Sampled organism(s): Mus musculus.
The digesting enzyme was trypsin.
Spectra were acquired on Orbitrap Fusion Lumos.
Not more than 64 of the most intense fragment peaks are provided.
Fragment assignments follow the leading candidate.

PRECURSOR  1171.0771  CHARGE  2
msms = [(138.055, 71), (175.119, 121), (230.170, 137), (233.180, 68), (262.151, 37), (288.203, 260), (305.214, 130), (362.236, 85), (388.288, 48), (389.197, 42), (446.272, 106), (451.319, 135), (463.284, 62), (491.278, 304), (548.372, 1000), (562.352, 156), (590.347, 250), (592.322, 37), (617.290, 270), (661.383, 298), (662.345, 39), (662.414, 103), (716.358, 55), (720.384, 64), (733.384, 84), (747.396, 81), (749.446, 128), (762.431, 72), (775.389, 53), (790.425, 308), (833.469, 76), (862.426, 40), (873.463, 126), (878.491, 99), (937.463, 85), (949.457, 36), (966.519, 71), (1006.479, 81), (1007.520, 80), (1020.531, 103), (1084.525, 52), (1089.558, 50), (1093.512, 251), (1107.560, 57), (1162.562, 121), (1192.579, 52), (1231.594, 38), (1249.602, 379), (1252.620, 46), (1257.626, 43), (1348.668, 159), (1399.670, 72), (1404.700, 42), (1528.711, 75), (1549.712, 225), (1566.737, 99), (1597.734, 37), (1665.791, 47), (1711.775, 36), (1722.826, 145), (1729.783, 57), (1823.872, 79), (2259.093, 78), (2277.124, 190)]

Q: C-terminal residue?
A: Lysine, K.

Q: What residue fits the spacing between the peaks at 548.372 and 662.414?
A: A residue mass of 114.043, that of asparagine (N), matches the observed gap of 114.042.

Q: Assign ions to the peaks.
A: 451.319 = y1 | 548.372 = y2 | 662.414 = y3 | 749.446 = y4 | 878.491 = y5 | 1257.626 = y8 | 1404.700 = y9 | 362.236 = b1 | 491.278 = b2 | 590.347 = b3 | 661.383 = b4 | 790.425 = b5 | 937.463 = b6 | 1084.525 = b7 | 873.463 = b6-CH4SO | 1020.531 = b7-CH4SO | 1107.560 = b8-CH4SO | 1399.670 = b10-CH4SO | 1528.711 = b11-CH4SO | 1729.783 = b13-CH4SO | 463.284 = a2 | 562.352 = a3 | 762.431 = a5 | 1162.562 = p-NH3++ | 305.214 = intact tag

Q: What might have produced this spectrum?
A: [+304.2071]-GEVAEM[+15.9949]FSYEESNPK[+304.2071] (confident)

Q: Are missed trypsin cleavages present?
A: Zero.

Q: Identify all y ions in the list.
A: y1, y2, y3, y4, y5, y8 and y9.

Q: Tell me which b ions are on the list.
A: b1, b2, b3, b4, b5, b6 and b7.